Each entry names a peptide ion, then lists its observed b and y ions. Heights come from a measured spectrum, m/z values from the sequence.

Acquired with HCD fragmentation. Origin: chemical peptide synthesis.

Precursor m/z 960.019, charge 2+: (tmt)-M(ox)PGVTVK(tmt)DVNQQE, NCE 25
377.206 100 b1
404.178 4 y3
518.221 5 y4
594.365 9 b7^2+
617.289 9 y5
630.348 14 b4
651.878 52 b8^2+
701.412 16 b9^2+
731.396 6 b5
758.434 15 b10^2+
771.920 43 y12^2+
822.463 35 b11^2+
830.464 8 b6
886.492 49 b12^2+
1089.574 7 y7
1289.690 6 y9
1542.833 21 y12

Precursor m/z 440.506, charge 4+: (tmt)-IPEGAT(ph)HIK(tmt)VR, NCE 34
175.119 13 y1
274.187 1 y2
294.534 12 y5^3+
316.226 10 y3^2+
343.254 100 b1
372.768 31 y4^2+
441.298 52 y5^2+
569.350 16 b3
595.834 5 y8^2+
626.371 26 b4
631.445 2 y3
697.408 5 b5

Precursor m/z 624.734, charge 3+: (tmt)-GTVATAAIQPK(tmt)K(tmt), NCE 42
287.192 29 b1
376.276 100 y1
388.239 30 b2
415.797 37 y3^2+
479.826 12 y4^2+
487.308 28 b3
536.368 3 y5^2+
558.345 34 b4
571.887 4 y6^2+
607.405 2 y7^2+
657.929 2 y8^2+
659.393 28 b5
693.448 3 y9^2+
730.430 35 b6
733.534 6 y2
801.467 51 b7
830.586 42 y3
914.551 14 b8
958.645 6 y4
1042.609 10 b9
1071.729 4 y5
1142.766 3 y6
1213.803 2 y7

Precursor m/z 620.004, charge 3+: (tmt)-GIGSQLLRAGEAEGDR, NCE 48
175.119 100 y1
274.127 2 y5^2+
287.192 20 b1
290.146 3 y2
347.167 24 y3
400.276 11 b2
457.297 15 b3
476.210 3 y4
527.832 2 b8^2+
544.329 14 b4
547.247 9 y5
591.861 1 b10^2+
656.383 7 b11^2+
672.388 22 b5
676.290 1 y6
733.311 6 y7
785.472 7 b6
804.348 9 y8
898.556 1 b7

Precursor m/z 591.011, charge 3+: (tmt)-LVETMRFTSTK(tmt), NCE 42
343.254 100 b1
376.276 92 y1
442.323 53 b2
477.323 40 y2
480.281 17 b6^2+
484.790 4 y6^2+
550.310 6 y7^2+
564.355 59 y3
571.365 70 b3
600.834 15 y8^2+
604.339 3 b8^2+
665.403 41 y4
672.413 48 b4
698.379 3 b10^2+
714.890 13 y10^2+
803.453 13 b5
812.472 28 y5

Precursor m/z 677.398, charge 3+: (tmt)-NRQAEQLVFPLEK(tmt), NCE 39
250.661 2 b2^2+
314.690 2 b3^2+
344.213 2 b1
350.209 3 b4^2+
358.231 22 y4^2+
376.276 44 y1
414.730 29 b5^2+
431.765 3 y5^2+
478.759 100 b6^2+
500.314 4 b2
505.318 50 y2
535.301 87 b7^2+
584.835 46 b8^2+
618.402 33 y3
628.373 3 b3
658.370 12 b9^2+
699.410 2 b4
706.896 2 b10^2+
715.455 89 y4
828.453 11 b5
862.524 22 y5
956.511 12 b6
961.592 3 y6
1069.595 10 b7
1168.664 6 b8
1315.732 2 b9

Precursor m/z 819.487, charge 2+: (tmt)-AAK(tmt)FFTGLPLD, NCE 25
247.129 1 y2
301.207 2 b1
344.182 38 y3
372.244 1 b2
457.266 1 y4
512.323 2 b5^2+
562.847 6 b6^2+
591.358 8 b7^2+
615.335 1 y6
647.900 100 b8^2+
696.426 6 b9^2+
729.502 1 b3
752.968 32 b10^2+
876.571 1 b4
1023.639 2 b5
1124.687 1 b6
1181.708 2 b7
1294.792 18 b8

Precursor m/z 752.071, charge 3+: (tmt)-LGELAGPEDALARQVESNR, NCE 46
175.119 52 y1
289.162 7 y2
343.254 26 b1
376.194 37 y3
400.276 19 b2
444.736 2 y7^2+
480.254 4 y8^2+
505.237 13 y4
529.318 100 b3
536.797 3 y9^2+
572.315 38 y10^2+
604.305 15 y5
629.829 6 y11^2+
642.402 54 b4
713.440 37 b5
732.363 17 y6
742.876 3 y13^2+
770.461 41 b6
806.906 3 y15^2+
825.954 2 b14^2+
863.448 4 y16^2+
956.480 3 y18^2+
996.556 3 b8
1040.547 2 b18^2+
1111.583 11 b9
1143.623 2 y10
1182.620 3 b10

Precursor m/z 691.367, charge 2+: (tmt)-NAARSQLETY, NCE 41
182.081 50 y1
283.129 36 y2
344.213 47 b1
365.214 18 b5^2+
415.250 100 b2
429.243 39 b6^2+
485.785 18 b7^2+
486.287 77 b3
550.307 68 b8^2+
600.830 11 b9^2+
642.388 9 b4
729.421 37 b5
857.479 17 b6
896.447 8 y7
967.484 13 y8
970.563 5 b7
1038.521 22 y9
1099.606 9 b8

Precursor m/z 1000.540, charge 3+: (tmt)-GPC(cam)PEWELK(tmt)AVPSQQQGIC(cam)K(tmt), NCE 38
287.192 53 b1
376.276 75 y1
384.244 6 b2
536.306 98 y2
544.275 45 b3
637.840 8 y9^2+
641.328 3 b4
649.390 17 y3
706.412 78 y4
770.370 33 b5
778.421 100 b9^2+
813.939 97 b10^2+
834.471 31 y5
863.474 66 b11^2+
901.522 3 y12^2+
955.516 3 b13^2+
956.450 11 b6
958.064 5 y13^2+
962.529 19 y6
1083.575 9 b15^2+
1085.492 25 b7
1090.588 11 y7
1177.620 11 y8
1198.576 11 b8
1274.672 81 y9
1373.741 6 y10
1444.778 9 y11
1555.834 6 b9
1626.871 8 b10

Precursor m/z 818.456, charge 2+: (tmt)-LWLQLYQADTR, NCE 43
175.119 19 y1
276.167 100 y2
343.254 39 b1
391.194 2 y3
462.231 2 y4
529.334 19 b2
590.289 1 y5
642.418 11 b3
753.353 2 y6
770.476 14 b4
866.437 2 y7
883.560 5 b5
994.495 2 y8
1046.624 1 b6
1107.579 2 y9
1293.659 2 y10

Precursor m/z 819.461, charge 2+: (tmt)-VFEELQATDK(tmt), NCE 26
329.239 60 b1
376.276 100 y1
476.307 21 b2
491.303 17 y2
592.350 26 y3
605.350 30 b3
663.387 32 y4
734.392 39 b4
791.446 30 y5
847.476 35 b5
904.530 29 y6
975.535 33 b6
1033.573 24 y7
1046.572 22 b7
1147.620 11 b8
1162.615 20 y8
1262.647 58 b9
1309.684 57 y9

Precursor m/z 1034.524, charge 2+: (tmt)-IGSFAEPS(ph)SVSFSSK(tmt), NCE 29
343.254 28 b1
376.276 44 y1
400.276 6 b2
463.308 15 y2
487.308 12 b3
550.340 17 y3
634.376 15 b4
697.408 12 y4
705.413 25 b5
784.440 19 y5
834.456 100 b6
883.509 6 y6
931.509 5 b7
970.541 33 y7
1234.592 16 y9

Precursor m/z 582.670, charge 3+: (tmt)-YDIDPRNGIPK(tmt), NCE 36
376.276 1 y1
393.234 2 b1
473.328 11 y2
505.819 100 y7^2+
508.260 8 b2
621.345 2 b3
643.434 1 y4
736.371 48 b4
757.477 2 y5